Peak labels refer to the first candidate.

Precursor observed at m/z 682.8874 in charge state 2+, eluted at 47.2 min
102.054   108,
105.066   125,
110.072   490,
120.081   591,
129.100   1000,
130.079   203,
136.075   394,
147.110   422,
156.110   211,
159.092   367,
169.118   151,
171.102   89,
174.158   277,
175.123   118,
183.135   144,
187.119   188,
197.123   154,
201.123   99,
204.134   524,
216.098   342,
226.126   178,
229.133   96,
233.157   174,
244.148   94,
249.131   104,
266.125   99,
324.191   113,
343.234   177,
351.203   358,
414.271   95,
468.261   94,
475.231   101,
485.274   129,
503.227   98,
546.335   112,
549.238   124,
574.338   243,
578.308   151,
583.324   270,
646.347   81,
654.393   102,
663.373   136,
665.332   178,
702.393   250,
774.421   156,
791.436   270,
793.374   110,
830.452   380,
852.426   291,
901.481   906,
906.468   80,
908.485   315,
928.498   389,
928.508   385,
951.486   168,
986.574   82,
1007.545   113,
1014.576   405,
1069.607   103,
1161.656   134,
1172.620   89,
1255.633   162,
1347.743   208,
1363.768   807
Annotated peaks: 110.072 = immonium H, 120.081 = immonium F, 147.110 = y1, 204.134 = y2, 324.191 = b3, 351.203 = y3, 546.335 = a5, 574.338 = b5, 646.347 = y6-NH3, 663.373 = y6, 702.393 = b6, 774.421 = y7-NH3, 791.436 = y7, 830.452 = b7, 901.481 = b8, 928.498 = y8, 986.574 = a9, 1014.576 = b9, 1161.656 = b10
Proposed sequence: (pyro)-QVLLHQQALFGK
Estimated confidence: 99%
Elemental formula: C64H101N17O16; Intensity explained: 40%; Bonds covered: 9 of 11; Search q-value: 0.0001; Precursor neutral mass: 1363.760 Da

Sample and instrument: Proteolytic enzyme: trypsin.